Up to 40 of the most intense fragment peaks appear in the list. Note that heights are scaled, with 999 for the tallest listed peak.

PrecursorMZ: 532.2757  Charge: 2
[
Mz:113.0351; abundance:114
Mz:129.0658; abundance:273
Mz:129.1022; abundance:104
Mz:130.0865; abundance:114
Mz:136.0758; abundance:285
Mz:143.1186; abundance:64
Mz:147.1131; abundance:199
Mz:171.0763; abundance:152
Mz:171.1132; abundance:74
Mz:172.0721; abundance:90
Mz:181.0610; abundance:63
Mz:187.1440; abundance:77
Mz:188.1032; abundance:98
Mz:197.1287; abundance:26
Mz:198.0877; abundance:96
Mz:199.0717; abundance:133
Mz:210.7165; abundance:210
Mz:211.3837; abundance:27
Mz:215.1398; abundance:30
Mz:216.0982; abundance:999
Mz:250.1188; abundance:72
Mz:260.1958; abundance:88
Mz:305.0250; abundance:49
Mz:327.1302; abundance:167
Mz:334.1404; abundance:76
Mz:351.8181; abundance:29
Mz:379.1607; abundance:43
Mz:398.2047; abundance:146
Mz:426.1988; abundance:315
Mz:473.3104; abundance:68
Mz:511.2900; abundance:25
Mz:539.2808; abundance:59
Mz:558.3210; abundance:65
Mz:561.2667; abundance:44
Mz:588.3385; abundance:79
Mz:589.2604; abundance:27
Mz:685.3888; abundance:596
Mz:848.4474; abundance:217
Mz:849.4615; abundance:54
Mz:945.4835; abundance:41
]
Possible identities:
- TNYPDNVIK 99%
Modifications: none | Theoretical neutral mass: 1062.5346 Da | Backbone bonds with an ion: 6 of 8 | Protein: Pyruvate carboxylase (pyc, Q9KWU4) | Residues: 623-631 | Taxon: Bacillus subtilis | Observed mass: 1062.537 Da | Order not shown by the fragments: T1-N2, N6-V7
Peaks accounted for: 147.11 [y(1) +K], 260.20 [y(2) +I], 473.31 [y(4) +NV], 588.34 [y(5) +D], 685.39 [y(6) +P], 848.45 [y(7) +Y], 216.10 [b(2) +TN], 379.16 [b(3) +Y], 129.10 [y(1)-H2O], 130.09 [y(1)-NH3], 945.48 [y(8)-NH3], 198.09 [b(2)-H2O], 199.07 [b(2)-NH3], 188.10 [a(2)], 327.13 [int PDN], 426.20 [int PDNV], 539.28 [int PDNVI], 136.08 [Y immonium]

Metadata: The sample is from Bacillus subtilis subsp. subtilis str. 168. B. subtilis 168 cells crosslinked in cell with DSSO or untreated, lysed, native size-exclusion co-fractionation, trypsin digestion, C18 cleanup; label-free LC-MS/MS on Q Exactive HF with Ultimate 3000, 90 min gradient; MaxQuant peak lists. Sample details: strain: 168. Enzymatic digestion was performed using trypsin.